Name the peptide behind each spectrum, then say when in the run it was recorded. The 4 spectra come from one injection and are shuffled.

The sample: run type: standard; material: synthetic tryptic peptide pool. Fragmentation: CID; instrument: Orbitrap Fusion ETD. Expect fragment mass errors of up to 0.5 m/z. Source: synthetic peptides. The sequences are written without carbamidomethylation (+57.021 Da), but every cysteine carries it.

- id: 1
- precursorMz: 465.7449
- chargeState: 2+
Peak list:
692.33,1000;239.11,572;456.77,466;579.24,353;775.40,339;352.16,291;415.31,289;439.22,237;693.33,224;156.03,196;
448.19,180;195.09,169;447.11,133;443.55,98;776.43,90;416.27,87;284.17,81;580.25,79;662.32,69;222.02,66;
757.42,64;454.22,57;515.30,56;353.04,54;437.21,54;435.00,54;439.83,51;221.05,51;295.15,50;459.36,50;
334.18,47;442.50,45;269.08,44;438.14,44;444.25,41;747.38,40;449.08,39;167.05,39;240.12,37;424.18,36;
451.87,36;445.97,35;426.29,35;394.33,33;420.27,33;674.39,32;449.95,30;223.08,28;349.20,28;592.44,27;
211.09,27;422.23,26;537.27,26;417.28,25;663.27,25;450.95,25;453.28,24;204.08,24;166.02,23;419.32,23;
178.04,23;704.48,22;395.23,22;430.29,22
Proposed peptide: THLYFLH
How sure: secure, 99%
Other candidates: none found
Peak labels: 156.03 y1, 269.08 y2, 579.24 y4, 692.33 y5, 415.31 y6++, 239.11 b2, 352.16 b3, 515.30 b4, 662.32 b5, 775.40 b6, 221.05 b2-H2O, 334.18 b3-H2O, 757.42 b6-H2O, 211.09 a2, 456.77 precursor-H2O++, 353.04 b3 M+1, 580.25 y4 M+1, 663.27 b5 M+1, 693.33 y5 M+1, 776.43 b6 M+1
tR = 33.1 min

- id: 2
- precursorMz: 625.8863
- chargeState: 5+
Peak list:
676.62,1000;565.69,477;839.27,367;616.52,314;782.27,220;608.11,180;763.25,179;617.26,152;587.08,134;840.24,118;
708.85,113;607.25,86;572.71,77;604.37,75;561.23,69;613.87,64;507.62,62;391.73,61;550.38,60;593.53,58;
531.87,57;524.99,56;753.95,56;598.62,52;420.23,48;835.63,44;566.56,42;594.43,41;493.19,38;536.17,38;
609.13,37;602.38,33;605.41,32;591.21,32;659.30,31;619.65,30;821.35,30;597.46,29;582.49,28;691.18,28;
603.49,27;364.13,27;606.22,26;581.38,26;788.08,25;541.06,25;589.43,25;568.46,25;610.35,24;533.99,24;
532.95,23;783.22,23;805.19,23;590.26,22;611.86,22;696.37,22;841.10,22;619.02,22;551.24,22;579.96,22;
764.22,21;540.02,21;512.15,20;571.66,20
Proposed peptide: SYVHSSLHRHIISHSGNNPYGCEECGK
How sure: secure, 99%
Other candidates: none found
Peak labels: 364.13 y3, 493.19 y4, 782.27 y6, 839.27 y7, 607.25 y10++, 676.62 b18+++, 708.85 b19+++, 763.25 b20+++, 783.22 y6 M+1, 840.24 y7 M+1
tR = 17.0 min

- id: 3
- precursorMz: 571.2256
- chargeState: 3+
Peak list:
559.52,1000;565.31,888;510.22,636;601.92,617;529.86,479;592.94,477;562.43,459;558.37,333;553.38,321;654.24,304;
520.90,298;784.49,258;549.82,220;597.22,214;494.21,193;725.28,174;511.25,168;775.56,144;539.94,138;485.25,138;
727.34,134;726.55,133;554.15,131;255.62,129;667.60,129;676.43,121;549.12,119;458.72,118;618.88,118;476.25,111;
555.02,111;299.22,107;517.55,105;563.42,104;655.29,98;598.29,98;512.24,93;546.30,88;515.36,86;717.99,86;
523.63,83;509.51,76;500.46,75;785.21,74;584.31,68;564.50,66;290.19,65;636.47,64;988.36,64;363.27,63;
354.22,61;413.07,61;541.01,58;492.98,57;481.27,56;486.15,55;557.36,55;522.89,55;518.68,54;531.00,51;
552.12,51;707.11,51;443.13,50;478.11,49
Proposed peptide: GSDTDSEHSAAGSPPCH
How sure: secure, 99%
Other candidates: none found
Peak labels: 510.22 y4, 255.62 y4++, 597.22 y5, 299.22 y5++, 654.24 y6, 725.28 y7, 363.27 y7++, 618.88 y12++, 676.43 y13++, 784.49 y15++, 476.25 b5, 458.72 b9++, 494.21 b10++, 529.86 b11++, 558.37 b12++, 601.92 b13++, 717.99 y14-H2O++, 520.90 b11-H2O++, 592.94 b13-H2O++, 485.25 b10-H2O++ or y14+++, 565.31 precursor-H2O+++, 511.25 y4 M+1, 598.29 y5 M+1, 655.29 y6 M+1
tR = 10.2 min

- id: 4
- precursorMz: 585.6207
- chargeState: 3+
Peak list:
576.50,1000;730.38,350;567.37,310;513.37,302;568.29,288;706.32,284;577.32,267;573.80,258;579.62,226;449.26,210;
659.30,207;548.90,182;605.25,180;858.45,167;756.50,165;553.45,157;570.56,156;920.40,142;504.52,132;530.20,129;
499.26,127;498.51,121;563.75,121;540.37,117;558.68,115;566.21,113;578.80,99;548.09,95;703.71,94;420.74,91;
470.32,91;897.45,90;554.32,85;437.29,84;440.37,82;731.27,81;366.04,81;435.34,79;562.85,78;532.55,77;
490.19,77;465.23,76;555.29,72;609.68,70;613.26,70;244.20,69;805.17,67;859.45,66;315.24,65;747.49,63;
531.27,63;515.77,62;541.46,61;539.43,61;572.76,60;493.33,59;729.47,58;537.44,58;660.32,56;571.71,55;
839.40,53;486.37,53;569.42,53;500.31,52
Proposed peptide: CHKTGEALQAESQAPK
How sure: secure, 99%
Other candidates: none found
Peak labels: 244.20 y2, 315.24 y3, 530.20 y5, 659.30 y6, 730.38 y7, 858.45 y8, 486.37 y9++, 729.47 y14++, 897.45 b8, 449.26 b8++, 513.37 b9++, 548.90 b10++, 613.26 b11++, 756.50 b14++, 566.21 b5-H2O, 440.37 b8-H2O++, 579.62 precursor-H2O+++, 660.32 y6 M+1, 731.27 y7 M+1, 859.45 y8 M+1
tR = 13.4 min